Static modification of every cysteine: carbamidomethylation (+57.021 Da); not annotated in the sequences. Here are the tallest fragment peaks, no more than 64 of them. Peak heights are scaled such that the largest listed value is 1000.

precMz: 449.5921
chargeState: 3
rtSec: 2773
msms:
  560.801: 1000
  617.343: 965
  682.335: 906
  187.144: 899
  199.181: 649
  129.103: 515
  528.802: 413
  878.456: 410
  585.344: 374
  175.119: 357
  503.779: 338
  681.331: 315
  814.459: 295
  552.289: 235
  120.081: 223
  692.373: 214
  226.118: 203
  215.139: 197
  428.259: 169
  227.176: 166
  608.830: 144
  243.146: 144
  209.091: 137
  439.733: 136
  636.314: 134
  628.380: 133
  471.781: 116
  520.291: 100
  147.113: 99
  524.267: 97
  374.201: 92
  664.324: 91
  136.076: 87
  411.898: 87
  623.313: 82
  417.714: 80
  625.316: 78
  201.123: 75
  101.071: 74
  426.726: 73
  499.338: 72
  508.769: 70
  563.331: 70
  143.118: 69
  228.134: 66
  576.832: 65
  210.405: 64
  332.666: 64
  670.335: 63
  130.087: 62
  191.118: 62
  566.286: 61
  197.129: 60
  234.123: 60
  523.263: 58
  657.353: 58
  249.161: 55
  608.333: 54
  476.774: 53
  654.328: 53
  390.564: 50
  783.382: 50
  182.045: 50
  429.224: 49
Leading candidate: ILNKWEM(ox)LKR
Confidence: almost certain, 99%
Not ruled out: none in contention
Modified residues: oxidation on M7
Error: +0.3 ppm
Matched intensity: 53%
Identified fragments: 175.12 -> y1, 563.33 -> y4, 692.37 -> y5, 878.46 -> y6, 439.73 -> y6(2+), 503.78 -> y7(2+), 560.80 -> y8(2+), 374.20 -> y8(3+), 617.34 -> y9(2+), 411.90 -> y9(3+), 227.18 -> b2, 499.34 -> y4-CH4SO, 628.38 -> y5-CH4SO, 814.46 -> y6-CH4SO, 471.78 -> y7-CH4SO(2+), 528.80 -> y8-CH4SO(2+), 552.29 -> y8-NH3(2+), 585.34 -> y9-CH4SO(2+), 608.33 -> y9-H2O(2+), 608.83 -> y9-NH3(2+), 199.18 -> a2, 428.26 -> prec-CH4SO(3+), 429.22 -> internal-NKW

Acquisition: Sample: Homo sapiens. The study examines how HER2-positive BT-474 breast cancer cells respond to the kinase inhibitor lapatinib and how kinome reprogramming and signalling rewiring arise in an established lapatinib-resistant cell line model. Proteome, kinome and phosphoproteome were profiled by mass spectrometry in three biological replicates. Recorded for this sample: material: cultured breast cancer cells. The sample was digested using trypsin. Note that fragmentation was by HCD.